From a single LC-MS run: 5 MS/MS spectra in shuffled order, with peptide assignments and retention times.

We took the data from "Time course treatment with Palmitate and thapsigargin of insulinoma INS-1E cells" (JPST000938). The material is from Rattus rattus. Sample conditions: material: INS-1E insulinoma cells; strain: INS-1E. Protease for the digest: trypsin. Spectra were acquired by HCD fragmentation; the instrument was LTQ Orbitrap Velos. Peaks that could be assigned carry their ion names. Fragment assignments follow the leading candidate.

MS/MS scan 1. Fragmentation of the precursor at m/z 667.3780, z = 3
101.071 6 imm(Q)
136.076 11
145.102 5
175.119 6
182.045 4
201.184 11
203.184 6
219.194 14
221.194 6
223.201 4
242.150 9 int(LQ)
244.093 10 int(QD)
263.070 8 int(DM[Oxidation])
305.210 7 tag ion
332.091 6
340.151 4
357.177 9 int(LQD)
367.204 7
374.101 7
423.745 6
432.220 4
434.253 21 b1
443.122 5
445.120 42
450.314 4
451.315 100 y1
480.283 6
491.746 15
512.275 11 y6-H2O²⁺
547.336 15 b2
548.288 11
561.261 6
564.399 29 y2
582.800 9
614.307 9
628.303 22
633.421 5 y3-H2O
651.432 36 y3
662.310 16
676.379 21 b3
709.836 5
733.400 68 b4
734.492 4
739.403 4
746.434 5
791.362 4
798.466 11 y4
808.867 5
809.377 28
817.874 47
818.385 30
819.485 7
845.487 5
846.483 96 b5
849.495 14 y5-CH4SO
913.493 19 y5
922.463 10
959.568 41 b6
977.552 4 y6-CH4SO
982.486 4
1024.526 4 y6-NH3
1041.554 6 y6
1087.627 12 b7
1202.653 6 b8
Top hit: [iTRAQ8plex]-ELEGLLQDM[Oxidation]SIK[iTRAQ8plex] (very high, 99%)
Likely interfering peptide: [iTRAQ8plex]-RYDQDLC[Carbamidomethyl]YTDILFTEQER/4 at m/z 668.08, with y1 175.119, y3 432.220, y4 561.261, y5 662.310, b3 739.403, y6 809.377, y7 922.463, b5 982.486
RT (min): 53.4

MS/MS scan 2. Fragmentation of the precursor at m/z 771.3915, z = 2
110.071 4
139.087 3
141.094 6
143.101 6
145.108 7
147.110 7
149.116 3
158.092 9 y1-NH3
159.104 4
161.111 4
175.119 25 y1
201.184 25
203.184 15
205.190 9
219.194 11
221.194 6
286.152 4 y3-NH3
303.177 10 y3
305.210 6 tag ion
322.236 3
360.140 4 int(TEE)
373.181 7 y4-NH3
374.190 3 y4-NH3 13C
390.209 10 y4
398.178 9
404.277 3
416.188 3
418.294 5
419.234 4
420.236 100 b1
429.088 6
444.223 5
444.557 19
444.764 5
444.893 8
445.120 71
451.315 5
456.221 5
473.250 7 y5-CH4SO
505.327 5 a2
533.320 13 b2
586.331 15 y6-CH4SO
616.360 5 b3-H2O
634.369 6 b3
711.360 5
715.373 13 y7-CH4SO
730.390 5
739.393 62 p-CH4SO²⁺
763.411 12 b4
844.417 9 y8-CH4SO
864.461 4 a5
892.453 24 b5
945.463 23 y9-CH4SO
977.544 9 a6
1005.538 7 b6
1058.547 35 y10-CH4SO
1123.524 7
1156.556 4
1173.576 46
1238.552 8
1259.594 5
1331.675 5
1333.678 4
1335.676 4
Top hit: [iTRAQ8plex]-DITEEIM[Oxidation]SGAR (very high, 99%)
RT (min): 41.3

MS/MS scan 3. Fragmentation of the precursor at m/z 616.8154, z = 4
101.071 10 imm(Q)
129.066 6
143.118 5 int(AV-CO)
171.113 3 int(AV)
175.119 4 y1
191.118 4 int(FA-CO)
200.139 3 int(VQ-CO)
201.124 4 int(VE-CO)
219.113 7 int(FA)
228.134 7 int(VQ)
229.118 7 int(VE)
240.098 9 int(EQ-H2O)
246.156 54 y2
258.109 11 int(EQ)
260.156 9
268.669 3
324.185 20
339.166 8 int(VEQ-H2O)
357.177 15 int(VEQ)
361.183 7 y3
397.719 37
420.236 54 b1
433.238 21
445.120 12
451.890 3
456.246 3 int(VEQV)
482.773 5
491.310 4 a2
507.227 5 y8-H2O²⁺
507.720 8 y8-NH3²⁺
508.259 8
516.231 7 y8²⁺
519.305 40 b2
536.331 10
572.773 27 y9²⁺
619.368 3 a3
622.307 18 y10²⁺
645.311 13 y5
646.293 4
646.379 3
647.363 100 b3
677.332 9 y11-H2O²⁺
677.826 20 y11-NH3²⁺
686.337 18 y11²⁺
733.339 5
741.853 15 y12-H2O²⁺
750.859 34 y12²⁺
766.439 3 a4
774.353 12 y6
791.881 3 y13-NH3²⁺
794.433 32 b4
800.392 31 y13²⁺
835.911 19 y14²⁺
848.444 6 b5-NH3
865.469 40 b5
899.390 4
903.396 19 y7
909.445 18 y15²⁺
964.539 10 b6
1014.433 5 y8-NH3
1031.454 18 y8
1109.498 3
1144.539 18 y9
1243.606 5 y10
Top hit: [iTRAQ8plex]-DVQFAVEQVLQEEHFDAR (very high, 99%)
RT (min): 59.0

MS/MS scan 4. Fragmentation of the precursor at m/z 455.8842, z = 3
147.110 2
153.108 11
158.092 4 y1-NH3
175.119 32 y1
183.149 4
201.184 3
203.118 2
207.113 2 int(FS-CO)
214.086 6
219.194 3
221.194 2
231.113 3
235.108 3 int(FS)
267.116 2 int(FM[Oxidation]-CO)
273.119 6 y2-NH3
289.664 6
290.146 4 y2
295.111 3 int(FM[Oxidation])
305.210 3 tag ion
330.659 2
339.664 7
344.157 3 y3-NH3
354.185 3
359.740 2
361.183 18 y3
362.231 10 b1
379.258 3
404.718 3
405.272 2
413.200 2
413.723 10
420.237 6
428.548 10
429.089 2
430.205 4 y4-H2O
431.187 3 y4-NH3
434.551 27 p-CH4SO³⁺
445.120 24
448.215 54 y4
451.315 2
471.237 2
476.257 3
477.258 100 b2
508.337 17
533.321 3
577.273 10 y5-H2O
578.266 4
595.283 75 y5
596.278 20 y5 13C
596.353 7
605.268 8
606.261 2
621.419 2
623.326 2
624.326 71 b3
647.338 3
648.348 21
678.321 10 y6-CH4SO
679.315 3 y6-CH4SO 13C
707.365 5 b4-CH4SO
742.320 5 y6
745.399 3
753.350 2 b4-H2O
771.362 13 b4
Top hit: [iTRAQ8plex]-GDFM[Oxidation]FSADR (very high, 99%)
RT (min): 39.3

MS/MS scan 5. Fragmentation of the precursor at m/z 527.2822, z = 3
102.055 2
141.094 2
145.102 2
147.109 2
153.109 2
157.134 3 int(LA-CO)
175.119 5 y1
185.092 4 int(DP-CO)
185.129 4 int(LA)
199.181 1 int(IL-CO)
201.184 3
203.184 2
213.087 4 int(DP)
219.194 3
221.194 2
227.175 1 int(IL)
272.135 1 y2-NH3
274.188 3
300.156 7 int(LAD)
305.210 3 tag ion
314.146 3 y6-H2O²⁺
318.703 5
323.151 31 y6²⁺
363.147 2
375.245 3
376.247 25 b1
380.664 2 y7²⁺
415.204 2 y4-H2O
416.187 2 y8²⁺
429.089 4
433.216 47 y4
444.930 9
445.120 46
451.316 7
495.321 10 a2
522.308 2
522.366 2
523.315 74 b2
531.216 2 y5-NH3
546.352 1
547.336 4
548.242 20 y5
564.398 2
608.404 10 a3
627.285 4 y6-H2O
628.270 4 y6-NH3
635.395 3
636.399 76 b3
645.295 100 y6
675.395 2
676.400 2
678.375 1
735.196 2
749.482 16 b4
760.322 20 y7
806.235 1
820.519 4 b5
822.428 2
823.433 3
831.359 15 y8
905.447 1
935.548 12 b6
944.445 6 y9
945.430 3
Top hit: [iTRAQ8plex]-AFILADPDGSNR (very high, 99%)
RT (min): 48.5